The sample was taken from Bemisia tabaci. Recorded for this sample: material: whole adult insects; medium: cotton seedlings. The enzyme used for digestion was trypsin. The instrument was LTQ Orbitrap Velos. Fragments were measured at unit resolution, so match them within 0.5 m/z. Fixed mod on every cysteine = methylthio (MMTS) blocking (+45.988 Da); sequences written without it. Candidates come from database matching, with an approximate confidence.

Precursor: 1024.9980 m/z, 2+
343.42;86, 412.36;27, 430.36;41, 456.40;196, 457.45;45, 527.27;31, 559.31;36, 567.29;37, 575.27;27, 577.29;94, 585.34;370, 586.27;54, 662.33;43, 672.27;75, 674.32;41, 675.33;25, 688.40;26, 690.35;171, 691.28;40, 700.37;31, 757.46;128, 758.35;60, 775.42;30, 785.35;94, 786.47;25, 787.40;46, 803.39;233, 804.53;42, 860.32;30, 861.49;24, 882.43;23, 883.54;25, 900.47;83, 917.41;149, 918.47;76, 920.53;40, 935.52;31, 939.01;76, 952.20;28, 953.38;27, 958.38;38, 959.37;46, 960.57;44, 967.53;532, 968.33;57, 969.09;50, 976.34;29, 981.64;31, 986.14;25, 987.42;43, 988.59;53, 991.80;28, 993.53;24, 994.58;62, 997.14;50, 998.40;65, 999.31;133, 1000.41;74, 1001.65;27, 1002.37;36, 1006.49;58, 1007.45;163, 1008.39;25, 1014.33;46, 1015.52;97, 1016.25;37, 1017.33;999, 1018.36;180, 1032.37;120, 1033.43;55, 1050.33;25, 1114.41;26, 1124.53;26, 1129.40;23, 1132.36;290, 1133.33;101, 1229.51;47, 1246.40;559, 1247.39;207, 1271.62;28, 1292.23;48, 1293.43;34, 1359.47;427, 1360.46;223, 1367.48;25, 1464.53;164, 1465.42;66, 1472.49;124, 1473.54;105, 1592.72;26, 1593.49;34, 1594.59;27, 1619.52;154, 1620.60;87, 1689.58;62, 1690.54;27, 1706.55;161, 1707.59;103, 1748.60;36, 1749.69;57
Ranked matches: {"DGKEFLLNDPYGDELPAR": 0.99}
Mods: none | Formula: C91H137N23O31 | Matched intensity: 77% | Bond coverage: 14 of 17 | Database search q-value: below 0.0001 | Precursor neutral mass: 2047.981 Da | Stretches of unproven order: G2-K3, P16-R18
Ions assigned: y4 at 456.40; y4 13C at 457.45; b5 at 577.29; y5 at 585.34; y5 13C at 586.27; a6 at 662.33; b6-H2O at 672.27; b6 at 690.35; b6 13C at 691.28; y6 at 700.37; y7 at 757.46; y7 13C at 758.35; a7 at 775.42; b7-H2O at 785.35; b7 at 803.39; b7 13C at 804.53; b8-NH3 at 900.47; b8 at 917.41; b8 13C at 918.47; y17++ at 967.53; y9-H2O at 999.31; b9-H2O at 1014.33; y9 at 1017.33; y9 13C at 1018.36; b9 at 1032.37; b9 13C at 1033.43; y10-H2O at 1114.41; b10 at 1129.40; y10 at 1132.36; y10 13C at 1133.33; y11-NH3 at 1229.51; y11 at 1246.40; y11 13C at 1247.39; y12 at 1359.47; y12 13C at 1360.46; b13 at 1464.53; b13 13C at 1465.42; y13 at 1472.49; y13 13C at 1473.54; b14 at 1593.49; b14 13C at 1594.59; y14 at 1619.52; y14 13C at 1620.60; b15-NH3 at 1689.58; b15-NH3 13C at 1690.54; b15 at 1706.55; b15 13C at 1707.59; y15 at 1748.60